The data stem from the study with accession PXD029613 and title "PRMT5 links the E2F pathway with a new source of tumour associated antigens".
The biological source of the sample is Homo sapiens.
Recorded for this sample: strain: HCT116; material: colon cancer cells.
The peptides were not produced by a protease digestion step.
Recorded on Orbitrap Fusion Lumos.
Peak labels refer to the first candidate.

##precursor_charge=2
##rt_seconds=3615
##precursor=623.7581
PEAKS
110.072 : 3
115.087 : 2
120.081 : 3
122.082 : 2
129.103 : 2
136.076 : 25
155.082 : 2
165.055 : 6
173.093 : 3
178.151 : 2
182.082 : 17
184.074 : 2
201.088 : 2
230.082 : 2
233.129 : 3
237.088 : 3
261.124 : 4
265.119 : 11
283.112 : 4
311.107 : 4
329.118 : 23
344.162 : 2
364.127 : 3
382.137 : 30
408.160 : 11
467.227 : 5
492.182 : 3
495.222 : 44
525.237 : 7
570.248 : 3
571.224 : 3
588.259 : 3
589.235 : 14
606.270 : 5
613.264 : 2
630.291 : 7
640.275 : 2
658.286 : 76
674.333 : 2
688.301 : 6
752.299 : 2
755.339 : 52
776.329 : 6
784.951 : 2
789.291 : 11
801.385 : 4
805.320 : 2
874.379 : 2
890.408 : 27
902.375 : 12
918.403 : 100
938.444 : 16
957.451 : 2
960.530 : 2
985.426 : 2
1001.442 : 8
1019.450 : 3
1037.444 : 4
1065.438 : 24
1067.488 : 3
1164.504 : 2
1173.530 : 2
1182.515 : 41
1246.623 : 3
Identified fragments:
y1 +Y: 182.082
y2 +M[Oxidation]: 329.118
y3 +Y: 492.182
y4 +P: 589.235
y5 +Y: 752.299
b3 +DEH: 382.137
b4 +I: 495.222
b5 +Y: 658.286
b6 +P: 755.339
b7 +Y: 918.403
b8 +M[Oxidation]: 1065.438
y2-CH4SO: 265.119
y2-H2O: 311.107
y4-CH4SO: 525.237
y4-H2O: 571.224
y5-CH4SO: 688.301
y6-CH4SO: 801.385
y7-CH4SO: 938.444
y8-CH4SO: 1067.488
b3-H2O: 364.127
b5-H2O: 640.275
b8-CH4SO: 1001.442
a4: 467.227
a5: 630.291
a7: 890.408
a8: 1037.444
int(YP-CO): 233.129
int(YP): 261.124
int(PYM[Oxidation]): 408.160
immonium H: 110.072
immonium Y: 136.076
Candidate peptides:
1) DEHIYPYM[Oxidation]Y, probability 0.99
Modifications: oxidation on M8 | Calculated mass: 1245.5012 Da | Precursor error: +0.3 ppm | From protein: Menin (MEN1, O00255) | Protein positions: 315-323 | Protein's organism: Homo sapiens | Observed mass: 1245.502 Da